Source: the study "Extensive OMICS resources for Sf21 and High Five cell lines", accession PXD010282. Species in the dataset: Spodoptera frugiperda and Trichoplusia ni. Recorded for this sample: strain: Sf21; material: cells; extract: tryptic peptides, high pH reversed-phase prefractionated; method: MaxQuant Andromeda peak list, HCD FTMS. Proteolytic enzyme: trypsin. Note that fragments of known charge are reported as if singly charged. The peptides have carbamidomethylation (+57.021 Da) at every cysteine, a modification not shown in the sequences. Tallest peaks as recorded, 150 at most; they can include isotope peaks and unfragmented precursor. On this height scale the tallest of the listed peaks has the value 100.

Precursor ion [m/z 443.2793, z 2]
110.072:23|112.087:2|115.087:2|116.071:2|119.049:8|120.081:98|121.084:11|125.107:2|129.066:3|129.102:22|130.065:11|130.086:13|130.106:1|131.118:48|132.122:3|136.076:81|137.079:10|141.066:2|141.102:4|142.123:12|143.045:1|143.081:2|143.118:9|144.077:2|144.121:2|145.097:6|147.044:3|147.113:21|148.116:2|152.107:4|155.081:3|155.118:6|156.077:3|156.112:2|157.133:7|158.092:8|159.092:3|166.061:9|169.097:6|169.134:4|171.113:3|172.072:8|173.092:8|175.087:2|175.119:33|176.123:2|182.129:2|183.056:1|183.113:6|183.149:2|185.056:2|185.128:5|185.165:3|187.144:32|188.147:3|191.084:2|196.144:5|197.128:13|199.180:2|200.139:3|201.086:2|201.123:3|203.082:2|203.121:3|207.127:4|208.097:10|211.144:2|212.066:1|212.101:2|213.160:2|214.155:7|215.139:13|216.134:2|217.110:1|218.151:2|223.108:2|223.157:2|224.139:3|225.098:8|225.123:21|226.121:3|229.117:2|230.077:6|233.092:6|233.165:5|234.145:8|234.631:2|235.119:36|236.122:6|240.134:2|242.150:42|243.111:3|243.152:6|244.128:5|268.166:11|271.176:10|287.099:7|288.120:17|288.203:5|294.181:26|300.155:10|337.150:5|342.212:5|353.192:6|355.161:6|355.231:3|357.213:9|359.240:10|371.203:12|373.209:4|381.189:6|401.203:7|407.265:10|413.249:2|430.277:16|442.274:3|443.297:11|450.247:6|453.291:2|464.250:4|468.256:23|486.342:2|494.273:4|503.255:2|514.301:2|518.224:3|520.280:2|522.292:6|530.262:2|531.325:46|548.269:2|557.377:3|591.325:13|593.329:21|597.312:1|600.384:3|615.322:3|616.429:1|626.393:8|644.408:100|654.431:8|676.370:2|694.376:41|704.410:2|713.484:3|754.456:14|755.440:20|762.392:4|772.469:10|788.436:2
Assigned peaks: {"175.119": "y1", "288.203": "y2", "359.240": "y3", "430.277": "y4", "531.325": "y5", "644.408": "y6", "772.469": "y7", "242.150": "b2", "355.231": "b3", "158.092": "y1-NH3", "271.176": "y2-NH3", "342.212": "y3-NH3", "413.249": "y4-NH3", "207.127": "y4-NH3++", "514.301": "y5-NH3", "626.393": "y6-H2O", "754.456": "y7-H2O", "755.440": "y7-NH3", "224.139": "b2-H2O", "225.123": "b2-NH3", "214.155": "a2", "244.128": "int(TAA)", "357.213": "int(LTAA)", "112.087": "Imm-R-NH3", "176.123": "y1 M+1", "243.152": "b2 M+1"}
Hits:
1. LQLTAALR (prob. 0.99)
Monoisotopic mass: 884.5444 Da; Mass error: -0.3 ppm; Share of listed intensity explained: 28%; Backbone bonds with an ion: 7 of 7